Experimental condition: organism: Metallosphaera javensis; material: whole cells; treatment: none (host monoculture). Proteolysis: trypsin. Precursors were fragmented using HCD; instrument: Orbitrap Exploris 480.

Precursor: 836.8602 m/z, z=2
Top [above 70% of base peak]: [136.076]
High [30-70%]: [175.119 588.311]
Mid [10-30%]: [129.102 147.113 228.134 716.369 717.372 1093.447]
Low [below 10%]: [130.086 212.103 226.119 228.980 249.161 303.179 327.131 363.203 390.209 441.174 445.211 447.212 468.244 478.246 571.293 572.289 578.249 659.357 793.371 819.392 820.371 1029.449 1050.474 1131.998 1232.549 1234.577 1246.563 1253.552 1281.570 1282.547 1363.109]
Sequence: PNDNPDYMTYDTVK
P(correct): 70%
Measured neutral mass: 1671.706 Da
Peaks accounted for: 136.08 is imm(Y), 129.10 is y(1)-H2O, 147.11 is y(1), 1232.55 is y(10), 212.10 is b(2), 327.13 is b(3), 130.09 is y(1)-NH3, 441.17 is b(4)